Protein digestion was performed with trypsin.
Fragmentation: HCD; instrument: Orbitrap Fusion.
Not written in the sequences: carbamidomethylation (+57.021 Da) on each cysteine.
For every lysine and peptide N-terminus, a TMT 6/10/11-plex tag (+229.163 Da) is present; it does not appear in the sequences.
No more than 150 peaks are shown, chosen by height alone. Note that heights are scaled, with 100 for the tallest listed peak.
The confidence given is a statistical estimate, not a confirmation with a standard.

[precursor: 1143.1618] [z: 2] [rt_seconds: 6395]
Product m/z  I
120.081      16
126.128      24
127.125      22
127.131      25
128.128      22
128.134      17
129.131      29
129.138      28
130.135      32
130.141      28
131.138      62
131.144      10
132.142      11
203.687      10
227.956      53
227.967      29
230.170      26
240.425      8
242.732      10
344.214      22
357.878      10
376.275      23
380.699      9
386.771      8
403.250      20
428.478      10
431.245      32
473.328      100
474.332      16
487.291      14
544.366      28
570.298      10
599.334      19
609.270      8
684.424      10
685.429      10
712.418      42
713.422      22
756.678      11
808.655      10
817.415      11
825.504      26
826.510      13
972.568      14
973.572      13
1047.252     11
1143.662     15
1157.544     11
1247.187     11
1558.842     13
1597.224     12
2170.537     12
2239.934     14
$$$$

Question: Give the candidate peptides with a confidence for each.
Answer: NSPAIIFIDEIDAIAPK 99%

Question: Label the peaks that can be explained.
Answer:
mz,ion
376.275,y1
473.328,y2
544.366,y3
344.214,b1
431.245,b2
599.334,b4
712.418,b5
825.504,b6
972.568,b7
403.250,a2
684.424,a5
120.081,Imm-F
230.170,whole tag
126.128,reporter
127.125,reporter
127.131,reporter
128.128,reporter
128.134,reporter
129.131,reporter
129.138,reporter
130.135,reporter
130.141,reporter
131.138,reporter
131.144,reporter
132.142,reporter iso1
474.332,y2 iso1
713.422,b5 iso1
826.510,b6 iso1
973.572,b7 iso1

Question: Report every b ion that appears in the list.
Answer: b1, b2, b4, b5, b6 and b7.

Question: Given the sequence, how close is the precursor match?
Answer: The theoretical value, m/z 1143.1615, yields a relative error of +0.3 ppm.

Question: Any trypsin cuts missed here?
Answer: No missed sites.

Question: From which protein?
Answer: Transitional endoplasmic reticulum ATPase TER94 (TER94, Q7KN62), residues 293 to 309 (other genes whose proteins hold it: 1).